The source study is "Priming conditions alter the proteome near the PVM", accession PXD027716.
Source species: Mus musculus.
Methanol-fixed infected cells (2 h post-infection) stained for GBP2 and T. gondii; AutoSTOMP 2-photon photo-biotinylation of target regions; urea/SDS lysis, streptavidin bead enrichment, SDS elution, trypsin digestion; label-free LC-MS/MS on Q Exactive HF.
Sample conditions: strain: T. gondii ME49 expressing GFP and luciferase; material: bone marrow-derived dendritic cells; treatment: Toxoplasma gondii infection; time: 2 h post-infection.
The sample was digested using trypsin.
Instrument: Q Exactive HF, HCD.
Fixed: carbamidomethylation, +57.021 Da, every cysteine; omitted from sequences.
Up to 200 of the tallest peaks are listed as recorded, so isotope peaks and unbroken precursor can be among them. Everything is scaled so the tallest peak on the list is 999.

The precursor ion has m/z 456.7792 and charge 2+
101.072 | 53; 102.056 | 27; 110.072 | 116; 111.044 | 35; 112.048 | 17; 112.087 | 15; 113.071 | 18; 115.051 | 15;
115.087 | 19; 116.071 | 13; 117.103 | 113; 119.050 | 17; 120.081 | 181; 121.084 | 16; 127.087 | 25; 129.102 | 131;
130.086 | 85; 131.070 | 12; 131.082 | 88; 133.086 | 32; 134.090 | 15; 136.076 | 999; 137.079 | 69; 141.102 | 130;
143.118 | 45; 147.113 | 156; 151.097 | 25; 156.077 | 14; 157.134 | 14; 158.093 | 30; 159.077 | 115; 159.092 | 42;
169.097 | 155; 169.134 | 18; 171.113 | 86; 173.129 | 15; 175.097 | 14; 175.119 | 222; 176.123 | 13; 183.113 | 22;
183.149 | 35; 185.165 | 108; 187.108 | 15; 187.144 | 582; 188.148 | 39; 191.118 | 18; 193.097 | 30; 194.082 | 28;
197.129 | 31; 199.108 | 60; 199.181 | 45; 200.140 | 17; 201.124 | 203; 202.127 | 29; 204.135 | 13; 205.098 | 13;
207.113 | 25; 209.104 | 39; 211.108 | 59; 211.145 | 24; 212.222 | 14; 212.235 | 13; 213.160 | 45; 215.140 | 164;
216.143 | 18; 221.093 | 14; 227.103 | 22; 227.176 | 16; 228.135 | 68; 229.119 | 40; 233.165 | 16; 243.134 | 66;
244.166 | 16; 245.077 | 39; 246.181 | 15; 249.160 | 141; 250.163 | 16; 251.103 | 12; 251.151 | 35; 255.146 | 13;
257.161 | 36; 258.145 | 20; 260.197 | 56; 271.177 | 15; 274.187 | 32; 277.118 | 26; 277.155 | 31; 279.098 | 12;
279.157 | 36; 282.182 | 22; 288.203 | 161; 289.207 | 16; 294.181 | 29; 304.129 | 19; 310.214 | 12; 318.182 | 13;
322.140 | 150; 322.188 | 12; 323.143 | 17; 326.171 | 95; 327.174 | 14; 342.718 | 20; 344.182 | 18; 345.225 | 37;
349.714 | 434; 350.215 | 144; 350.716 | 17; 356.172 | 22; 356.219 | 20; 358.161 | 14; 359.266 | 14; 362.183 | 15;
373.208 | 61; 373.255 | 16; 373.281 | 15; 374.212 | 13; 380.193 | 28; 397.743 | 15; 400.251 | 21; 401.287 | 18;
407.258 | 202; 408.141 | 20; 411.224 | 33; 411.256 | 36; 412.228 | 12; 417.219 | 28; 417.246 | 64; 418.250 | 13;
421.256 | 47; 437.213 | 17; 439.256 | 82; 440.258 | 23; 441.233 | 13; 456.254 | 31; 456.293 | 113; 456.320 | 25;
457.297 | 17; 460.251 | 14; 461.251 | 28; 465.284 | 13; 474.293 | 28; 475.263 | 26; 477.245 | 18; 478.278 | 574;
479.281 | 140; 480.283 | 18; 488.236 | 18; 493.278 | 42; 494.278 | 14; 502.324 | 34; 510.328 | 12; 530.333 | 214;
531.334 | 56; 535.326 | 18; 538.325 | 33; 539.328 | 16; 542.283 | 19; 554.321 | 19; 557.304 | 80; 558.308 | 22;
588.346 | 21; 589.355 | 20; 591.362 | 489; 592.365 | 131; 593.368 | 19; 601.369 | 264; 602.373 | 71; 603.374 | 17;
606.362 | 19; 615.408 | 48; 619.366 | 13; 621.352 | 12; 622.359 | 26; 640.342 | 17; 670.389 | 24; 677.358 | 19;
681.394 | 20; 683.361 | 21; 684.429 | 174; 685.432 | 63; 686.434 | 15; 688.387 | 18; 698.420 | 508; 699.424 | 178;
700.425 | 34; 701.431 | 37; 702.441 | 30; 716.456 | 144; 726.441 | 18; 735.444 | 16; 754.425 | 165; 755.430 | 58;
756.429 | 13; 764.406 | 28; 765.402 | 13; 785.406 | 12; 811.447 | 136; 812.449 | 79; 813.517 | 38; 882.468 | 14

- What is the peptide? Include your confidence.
  TLPAIELR
Confidence in the match: near certain, 99%

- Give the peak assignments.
  187.144 -> a2; 698.420 -> y6; 349.714 -> y6^2+; 601.369 -> y5; 175.119 -> y1; 530.333 -> y4; 699.424 -> y6 M+1; 215.140 -> b2; 288.203 -> y2; 350.215 -> y6^2+ M+1; 602.373 -> y5 M+1; 417.246 -> y3; 531.334 -> y4 M+1; 188.148 -> a2 M+1; 700.425 -> y6 M+2; 411.224 -> int(PAIE); 197.129 -> b2-H2O; 158.093 -> y1-NH3; 294.181 -> b3-H2O; 102.056 -> imm(E); 282.182 -> int(LPA); 356.219 -> int(IEL); 681.394 -> y6-NH3; 216.143 -> b2 M+1; 603.374 -> y5 M+2; 350.716 -> y6^2+ M+2; 289.207 -> y2 M+1; 397.743 -> y7-NH3^2+; 112.087 -> imm(R-NH3); 271.177 -> y2-NH3; 418.250 -> y3 M+1; 176.123 -> y1 M+1; 412.228 -> int(PAIE) M+1